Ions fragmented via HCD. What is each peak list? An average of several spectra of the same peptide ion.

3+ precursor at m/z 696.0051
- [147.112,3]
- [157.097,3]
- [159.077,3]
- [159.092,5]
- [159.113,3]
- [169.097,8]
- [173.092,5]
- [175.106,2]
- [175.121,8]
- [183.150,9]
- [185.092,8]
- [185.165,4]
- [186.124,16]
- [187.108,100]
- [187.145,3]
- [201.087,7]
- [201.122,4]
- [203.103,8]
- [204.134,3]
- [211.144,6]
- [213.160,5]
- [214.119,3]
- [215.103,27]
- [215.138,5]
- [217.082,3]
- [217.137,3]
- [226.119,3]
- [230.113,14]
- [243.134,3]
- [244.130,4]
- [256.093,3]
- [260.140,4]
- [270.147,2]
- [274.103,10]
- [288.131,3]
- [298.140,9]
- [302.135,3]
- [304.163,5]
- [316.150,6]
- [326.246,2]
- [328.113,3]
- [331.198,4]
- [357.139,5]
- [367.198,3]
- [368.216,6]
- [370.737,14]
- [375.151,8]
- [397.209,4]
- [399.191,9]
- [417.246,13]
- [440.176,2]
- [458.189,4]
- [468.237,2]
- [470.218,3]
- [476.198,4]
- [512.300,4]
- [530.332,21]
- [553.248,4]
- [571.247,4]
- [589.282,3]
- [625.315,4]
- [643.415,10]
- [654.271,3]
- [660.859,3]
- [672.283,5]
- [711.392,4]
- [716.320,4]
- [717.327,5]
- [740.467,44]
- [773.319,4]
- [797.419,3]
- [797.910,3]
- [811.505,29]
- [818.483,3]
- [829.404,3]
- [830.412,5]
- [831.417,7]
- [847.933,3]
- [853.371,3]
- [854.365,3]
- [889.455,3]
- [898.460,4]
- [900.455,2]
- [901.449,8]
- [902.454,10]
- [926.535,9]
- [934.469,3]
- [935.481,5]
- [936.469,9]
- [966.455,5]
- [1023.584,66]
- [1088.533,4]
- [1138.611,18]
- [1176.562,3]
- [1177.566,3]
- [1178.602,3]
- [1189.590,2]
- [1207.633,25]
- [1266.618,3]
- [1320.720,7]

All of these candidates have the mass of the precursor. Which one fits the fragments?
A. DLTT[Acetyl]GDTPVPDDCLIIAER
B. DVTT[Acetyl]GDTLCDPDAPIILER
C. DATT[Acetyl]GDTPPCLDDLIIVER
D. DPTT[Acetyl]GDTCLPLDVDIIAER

Best fit: B
b and y ions that find a matching peak: 2 for A, 14 for B, 2 for C and 2 for D.

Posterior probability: 0.99
Identified fragments: 175.121 [y1 +R]; 304.163 [y2 +E]; 417.246 [y3 +L]; 530.332 [y4 +I]; 643.415 [y5 +I]; 740.467 [y6 +P]; 370.737 [y6^2]; 811.505 [y7 +A]; 926.535 [y8 +D]; 1023.584 [y9 +P]; 512.300 [y9^2]; 1138.611 [y10 +D]; 215.103 [b2 +DV]; 316.150 [b3 +T]; 298.140 [b3-H2O]; 187.108 [a2]; 169.097 [int(AP)]; 173.092 [int(T[Acetyl]G-CO)]; 183.150 [int(PI-CO)]; 187.145 [int(TL-CO)]; 201.087 [int(T[Acetyl]G)]; 201.122 [int(VT)]; 211.144 [int(PI)]; 215.138 [int(TL)]; 217.082 [int(DT)]; 243.134 [int(LE)]; 256.093 [int(GDT-H2O)]; 274.103 [int(GDT)]; 302.135 [int(TT[Acetyl]G)]; 328.113 [int(DPD)]; 397.209 [int(DAPI)]